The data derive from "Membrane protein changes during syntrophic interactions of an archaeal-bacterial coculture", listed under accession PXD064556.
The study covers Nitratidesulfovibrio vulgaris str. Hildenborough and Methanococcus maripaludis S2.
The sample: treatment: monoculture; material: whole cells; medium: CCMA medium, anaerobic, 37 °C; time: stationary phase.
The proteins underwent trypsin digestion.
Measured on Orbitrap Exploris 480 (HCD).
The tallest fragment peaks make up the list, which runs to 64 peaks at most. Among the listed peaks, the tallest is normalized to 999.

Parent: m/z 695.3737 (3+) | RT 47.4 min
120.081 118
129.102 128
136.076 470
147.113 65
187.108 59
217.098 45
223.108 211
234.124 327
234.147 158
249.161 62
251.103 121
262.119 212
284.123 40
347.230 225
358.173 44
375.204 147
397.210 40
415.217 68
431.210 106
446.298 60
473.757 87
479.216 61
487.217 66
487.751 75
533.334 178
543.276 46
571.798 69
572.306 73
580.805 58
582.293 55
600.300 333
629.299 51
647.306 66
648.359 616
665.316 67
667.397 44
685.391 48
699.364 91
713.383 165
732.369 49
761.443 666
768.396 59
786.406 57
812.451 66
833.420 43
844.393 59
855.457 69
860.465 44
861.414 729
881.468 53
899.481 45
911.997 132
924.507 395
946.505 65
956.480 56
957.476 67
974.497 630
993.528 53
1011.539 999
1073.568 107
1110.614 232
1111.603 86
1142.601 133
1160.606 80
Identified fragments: 147.113 (y1 +K) | 234.147 (y2 +S) | 347.230 (y3 +I) | 446.298 (y4 +V) | 533.334 (y5 +S) | 648.359 (y6 +D) | 761.443 (y7 +L) | 924.507 (y8 +Y) | 1011.539 (y9 +S) | 1110.614 (y10 +V) | 855.457 (y16++) | 911.997 (y17++ +L) | 262.119 (b2 +NF) | 375.204 (b3 +L) | 732.369 (b7) | 861.414 (b8 +E) | 431.210 (b8++) | 974.497 (b9 +I) | 487.751 (b9++) | 1073.568 (b10 +V) | 1160.606 (b11 +S) | 580.805 (b11++) | 129.102 (y1-H2O) | 993.528 (y9-H2O) | 844.393 (b8-NH3) | 956.480 (b9-H2O) | 957.476 (b9-NH3) | 571.798 (b11-H2O++) | 234.124 (a2) | 833.420 (a8) | 946.505 (a9) | 187.108 (int. VS) | 223.108 (int. SY-CO) | 251.103 (int. SY) | 358.173 (int. GKGD) | 479.216 (int. SYLD) | 120.081 (immonium F) | 136.076 (immonium Y)
Candidate: NFLGKGDEIVSYLDSVISK
Probability: 0.99
Calculated monoisotopic mass: 2083.0837 Da; Precursor error: +7.4 ppm; Cleavages seen: 14 of 18; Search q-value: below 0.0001; Protein: ATP/GTP-binding site motif A (P-loop) (MMP0755, Q6LZ74); Residues: 114-132; Neutral mass: 2083.099 Da